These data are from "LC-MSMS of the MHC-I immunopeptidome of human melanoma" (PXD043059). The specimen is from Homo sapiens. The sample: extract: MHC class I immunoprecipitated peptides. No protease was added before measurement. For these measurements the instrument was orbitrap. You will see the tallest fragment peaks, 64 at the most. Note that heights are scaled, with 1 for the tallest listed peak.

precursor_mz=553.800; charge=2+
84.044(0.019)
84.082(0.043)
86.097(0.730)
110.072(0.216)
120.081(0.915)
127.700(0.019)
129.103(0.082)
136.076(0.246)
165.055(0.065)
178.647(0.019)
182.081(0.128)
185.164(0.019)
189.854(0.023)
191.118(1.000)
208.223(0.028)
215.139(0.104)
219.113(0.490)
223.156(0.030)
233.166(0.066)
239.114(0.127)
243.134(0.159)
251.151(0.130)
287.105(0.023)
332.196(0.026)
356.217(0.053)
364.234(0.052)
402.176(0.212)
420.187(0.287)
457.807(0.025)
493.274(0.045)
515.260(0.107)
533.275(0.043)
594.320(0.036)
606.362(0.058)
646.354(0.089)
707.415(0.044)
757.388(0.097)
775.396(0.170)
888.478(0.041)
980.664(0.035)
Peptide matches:
1. AFLEILHTY (prob. 0.99)
Modified residues: none; Elemental formula: C54H79N11O14; Theoretical neutral mass: 1105.5808 Da; Protein match: Paired amphipathic helix protein Sin3a (SIN3A, Q96ST3); Protein's organism: Homo sapiens
Fragment annotation:
84.044(0.019) [E-H2O immonium]
84.082(0.043) [?]
86.097(0.730) [L/I immonium]
110.072(0.216) [H immonium]
120.081(0.915) [F immonium]
127.700(0.019) [?]
129.103(0.082) [?]
136.076(0.246) [Y immonium]
165.055(0.065) [?]
178.647(0.019) [?]
182.081(0.128) [y1]
185.164(0.019) [?]
189.854(0.023) [?]
191.118(1.000) [a2]
208.223(0.028) [?]
215.139(0.104) [internal LE-CO]
219.113(0.490) [b2]
223.156(0.030) [internal LH-CO]
233.166(0.066) [?]
239.114(0.127) [internal HT]
243.134(0.159) [internal LE]
251.151(0.130) [internal LH]
287.105(0.023) [?]
332.196(0.026) [b3]
356.217(0.053) [internal LEI]
364.234(0.052) [internal ILH]
402.176(0.212) [y3-H2O]
420.187(0.287) [y3]
457.807(0.025) [?]
493.274(0.045) [internal EILH]
515.260(0.107) [y4-H2O]
533.275(0.043) [y4]
594.320(0.036) [?]
606.362(0.058) [?]
646.354(0.089) [y5]
707.415(0.044) [?]
757.388(0.097) [y6-H2O]
775.396(0.170) [y6]
888.478(0.041) [y7]
980.664(0.035) [?]